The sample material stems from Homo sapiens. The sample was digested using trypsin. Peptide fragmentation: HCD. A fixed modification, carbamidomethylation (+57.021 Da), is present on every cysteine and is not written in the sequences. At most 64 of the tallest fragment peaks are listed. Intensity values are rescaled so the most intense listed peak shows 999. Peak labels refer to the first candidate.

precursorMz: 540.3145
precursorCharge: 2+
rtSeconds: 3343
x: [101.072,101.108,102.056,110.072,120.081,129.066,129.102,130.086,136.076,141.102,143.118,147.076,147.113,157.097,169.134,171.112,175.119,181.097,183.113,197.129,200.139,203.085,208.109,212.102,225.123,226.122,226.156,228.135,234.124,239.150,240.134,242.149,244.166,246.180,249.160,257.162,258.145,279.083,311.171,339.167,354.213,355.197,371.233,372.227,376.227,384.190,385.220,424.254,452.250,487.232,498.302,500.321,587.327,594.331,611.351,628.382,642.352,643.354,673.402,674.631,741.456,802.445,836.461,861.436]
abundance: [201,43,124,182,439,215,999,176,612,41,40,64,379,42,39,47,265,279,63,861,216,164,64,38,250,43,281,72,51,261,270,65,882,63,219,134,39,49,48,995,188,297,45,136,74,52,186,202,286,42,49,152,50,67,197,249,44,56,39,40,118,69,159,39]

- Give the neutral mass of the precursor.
  Multiplying (m/z − 1.00728) by 2 gives a neutral mass of 1078.614 Da.

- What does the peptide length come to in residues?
  Length: 9 residues.

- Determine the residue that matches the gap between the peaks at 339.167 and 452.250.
  The step is 113.083; leucine or isoleucine (L/I) has residue mass 113.084 and matches it.

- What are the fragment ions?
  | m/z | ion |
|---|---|
| 147.11 | y1 +K |
| 244.17 | y2 +P |
| 372.23 | y3 +Q |
| 500.32 | y4 +K |
| 628.38 | y5 +Q |
| 741.46 | y6 +L |
| 371.23 | y6²⁺ |
| 225.12 | b2 +[Gln->pyro-Glu]-QI |
| 339.17 | b3 +N |
| 452.25 | b4 +L |
| 836.46 | b7 +QKQ |
| 129.10 | y1-H2O |
| 130.09 | y1-NH3 |
| 226.16 | y2-H2O |
| 354.21 | y3-H2O |
| 355.20 | y3-NH3 |
| 242.15 | y4-NH3²⁺ |
| 611.35 | y5-NH3 |
| 197.13 | a2 |
| 311.17 | a3 |
| 424.25 | a4 |
| 200.14 | internal IN-CO |
| 228.14 | internal IN |
| 257.16 | internal QK |
| 385.22 | internal QKQ |
| 498.30 | internal LQKQ |
| 101.07 | Imm-Q |
| 101.11 | Imm-K |

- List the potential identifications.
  {"[Gln->pyro-Glu]-QINLQKQPK": 0.99}

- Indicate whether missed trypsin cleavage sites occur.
  missed=1; after K6.

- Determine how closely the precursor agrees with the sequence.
  Referenced to the computed m/z of 540.3140, the error is +0.9 ppm.